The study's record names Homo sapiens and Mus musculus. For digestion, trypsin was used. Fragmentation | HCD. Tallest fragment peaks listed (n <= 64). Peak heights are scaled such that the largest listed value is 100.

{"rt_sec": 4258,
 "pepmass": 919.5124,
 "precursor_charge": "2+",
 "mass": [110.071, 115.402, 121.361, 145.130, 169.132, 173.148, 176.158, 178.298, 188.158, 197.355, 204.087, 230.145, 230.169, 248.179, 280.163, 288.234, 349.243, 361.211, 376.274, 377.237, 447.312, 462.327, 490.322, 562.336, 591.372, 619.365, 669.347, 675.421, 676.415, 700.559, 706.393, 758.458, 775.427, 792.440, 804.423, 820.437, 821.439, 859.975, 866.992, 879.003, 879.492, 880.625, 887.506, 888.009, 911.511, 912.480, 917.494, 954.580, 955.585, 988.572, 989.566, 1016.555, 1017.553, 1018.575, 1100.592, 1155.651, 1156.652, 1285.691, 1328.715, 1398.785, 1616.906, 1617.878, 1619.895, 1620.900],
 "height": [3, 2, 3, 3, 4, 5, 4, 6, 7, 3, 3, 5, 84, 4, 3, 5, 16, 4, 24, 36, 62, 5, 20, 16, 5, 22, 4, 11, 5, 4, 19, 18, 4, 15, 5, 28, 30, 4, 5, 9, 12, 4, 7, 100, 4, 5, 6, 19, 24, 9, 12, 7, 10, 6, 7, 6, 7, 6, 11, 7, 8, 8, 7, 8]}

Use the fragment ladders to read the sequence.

A neutral mass of 1837.010 Da follows from the precursor at m/z 919.5124 with charge 2+.

Take water plus a proton (19.018) as the start and read the y series from the C-terminus:
y1 376.274: +357.256 = K(+229.16)
y2 447.312: +71.038 = A
y3 562.336: +115.024 = D
y4 675.421: +113.085 = L/I
y ion 1018.575: +343.154 = a gap, left open
Last y ion to MH+: 819.44 = a gap, left open

The b ions, taken from the N-terminus, build up from a proton (1.007):
b1 377.237: +376.230 = F with the terminal +229.16
b2 490.322: +113.085 = L/I
b3 619.365: +129.043 = E
b4 706.393: +87.028 = S
b5 820.437: +114.044 = N
b6 917.494: +97.057 = P
b7 1016.555: +99.061 = V

From b 1016.555, y 675.421 and the neutral mass: 147.05 = M(+15.99)

This spectrum was matched to (+229.16)-FLESNPVM(+15.99)IDAK(+229.16), which has a computed mass of 1837.006 Da. The masses do not tell L from I, so that choice is not read from the ladders.

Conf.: 99%
Explained peaks:
- 230.169: intact tag
- 447.312: y2
- 377.237: b1
- 820.437: b5
- 376.274: y1
- 619.365: b3
- 490.322: b2
- 706.393: b4
- 954.580: y7-CH4SO
- 758.458: y5-CH4SO
- 562.336: y3
- 349.243: a1
- 792.440: a5
- 675.421: y4
- 887.506: prec-CH4SO 2+
- 1016.555: b7
- 1156.652: y9-CH4SO M+1
- 917.494: b6
- 1018.575: y7
- 1155.651: y9-CH4SO
- 462.327: a2
- 591.372: a3